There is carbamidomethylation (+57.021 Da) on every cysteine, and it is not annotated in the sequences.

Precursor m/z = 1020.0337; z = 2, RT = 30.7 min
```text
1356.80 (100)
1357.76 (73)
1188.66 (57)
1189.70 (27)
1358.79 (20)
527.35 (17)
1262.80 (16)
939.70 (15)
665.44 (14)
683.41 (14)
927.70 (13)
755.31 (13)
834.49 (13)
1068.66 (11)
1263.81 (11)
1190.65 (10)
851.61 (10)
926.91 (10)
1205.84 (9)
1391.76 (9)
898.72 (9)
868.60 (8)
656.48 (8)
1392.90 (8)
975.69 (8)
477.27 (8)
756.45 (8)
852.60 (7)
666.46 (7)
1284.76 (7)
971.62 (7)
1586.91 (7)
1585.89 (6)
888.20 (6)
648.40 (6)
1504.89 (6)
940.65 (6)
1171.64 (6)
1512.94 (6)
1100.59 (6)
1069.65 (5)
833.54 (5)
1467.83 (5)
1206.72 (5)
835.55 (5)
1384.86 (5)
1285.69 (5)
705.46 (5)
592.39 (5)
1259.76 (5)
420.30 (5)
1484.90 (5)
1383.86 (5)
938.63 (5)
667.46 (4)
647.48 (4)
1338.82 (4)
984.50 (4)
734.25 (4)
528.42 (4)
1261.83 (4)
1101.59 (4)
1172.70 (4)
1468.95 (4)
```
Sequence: VSGPITQPAPGTVEIDSQSR
Match confidence: confident
Calculated mass: 2038.0331 Da
Share of listed intensity explained: 59%
Backbone bonds with an ion: 10 of 19
Protein match: Outer membrane protein beta-barrel domain-containing protein (MXAN_5491, Q1D139)
Precursor neutral mass: 2038.053 Da
Order not fixed by the main ion series: V1-G3, P4-I5, P10-V13, S17-R20
Peak annotations:
- 477.27: y4
- 527.35: a6
- 592.39: y5
- 665.44: b7-H2O
- 683.41: b7
- 705.46: y6
- 833.54: b9-H2O
- 834.49: y7 or b9-NH3
- 851.61: b9
- 898.72: y17++
- 1171.64: y11-NH3
- 1172.70: y11-NH3 M+1
- 1188.66: y11
- 1189.70: y11 M+1
- 1205.84: b13
- 1206.72: b13 M+1
- 1259.76: y12
- 1338.82: y13-H2O
- 1356.80: y13
- 1357.76: y13 M+1
- 1467.83: y14-NH3
- 1468.95: y14-NH3 M+1
- 1484.90: y14
- 1585.89: y15
- 1586.91: y15 M+1

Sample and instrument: Cell envelopes isolated by mechanical breakage and differential centrifugation, Triton X-100 autolysis, ultracentrifugation, CsCl and sucrose gradients; nozzle-enriched fractions or SDS-PAGE bands trypsin-digested; label-free LC-MS/MS on Orbitrap Elite. Recorded for this sample: organism: Myxococcus xanthus; strain: DK1622; material: cell envelope. Enzymatic digestion was performed using trypsin. Setup: LTQ Orbitrap Elite, CID. MS2 resolution: low (0.5 m/z tolerance).